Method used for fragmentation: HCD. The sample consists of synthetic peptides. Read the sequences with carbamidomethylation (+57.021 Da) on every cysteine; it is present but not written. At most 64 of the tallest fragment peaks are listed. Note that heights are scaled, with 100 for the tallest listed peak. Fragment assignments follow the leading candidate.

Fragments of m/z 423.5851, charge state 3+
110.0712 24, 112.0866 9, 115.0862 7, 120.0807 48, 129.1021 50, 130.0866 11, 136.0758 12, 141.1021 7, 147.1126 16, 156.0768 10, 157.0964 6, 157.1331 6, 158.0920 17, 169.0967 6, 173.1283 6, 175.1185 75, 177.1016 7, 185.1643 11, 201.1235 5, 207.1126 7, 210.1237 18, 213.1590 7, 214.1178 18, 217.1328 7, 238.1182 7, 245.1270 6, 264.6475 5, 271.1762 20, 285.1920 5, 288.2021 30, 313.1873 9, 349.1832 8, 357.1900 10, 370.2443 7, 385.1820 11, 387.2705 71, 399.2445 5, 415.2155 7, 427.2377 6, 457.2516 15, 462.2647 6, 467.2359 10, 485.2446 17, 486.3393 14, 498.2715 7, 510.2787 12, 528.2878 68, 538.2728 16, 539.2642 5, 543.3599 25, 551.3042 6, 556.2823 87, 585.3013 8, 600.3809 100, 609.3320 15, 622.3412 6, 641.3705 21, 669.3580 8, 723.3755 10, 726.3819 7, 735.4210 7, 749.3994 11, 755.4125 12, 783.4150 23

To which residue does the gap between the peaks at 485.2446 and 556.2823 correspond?
The gap equals 71.0377 and corresponds to alanine (A), which has a residue mass of 71.0371.

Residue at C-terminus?
Arginine, R.

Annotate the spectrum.
175.1185,y1 +R
288.2021,y2 +L
387.2705,y3 +V
486.3393,y4 +V
543.3599,y5 +G
600.3809,y6 +G
357.1900,b3 +EAR
485.2446,b5 +GA
556.2823,b6 +A
726.3819,b8 +LG
783.4150,b9 +G
158.0920,y1-17
271.1762,y2-17
370.2443,y3-17
467.2359,b5-18
538.2728,b6-18
457.2516,a5
528.2878,a6
755.4125,a9
129.1021,int(GV-28)
157.0964,int(GV)
185.1643,int(VL-28)
213.1590,int(VL)
214.1178,int(GGV)
313.1873,int(GAAL)
112.0866,imm(R-17)

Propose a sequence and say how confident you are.
EARGAALGGVVLR
Confidence: almost certain, 99%

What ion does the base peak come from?
That's y6 at m/z 600.3809, in other words the last 6 residues (GGVVLR), charge 1+.

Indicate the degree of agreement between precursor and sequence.
Calculated m/z 423.5860 implies an error of -2.0 ppm.

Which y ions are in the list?
y1, y2, y3, y4, y5 and y6.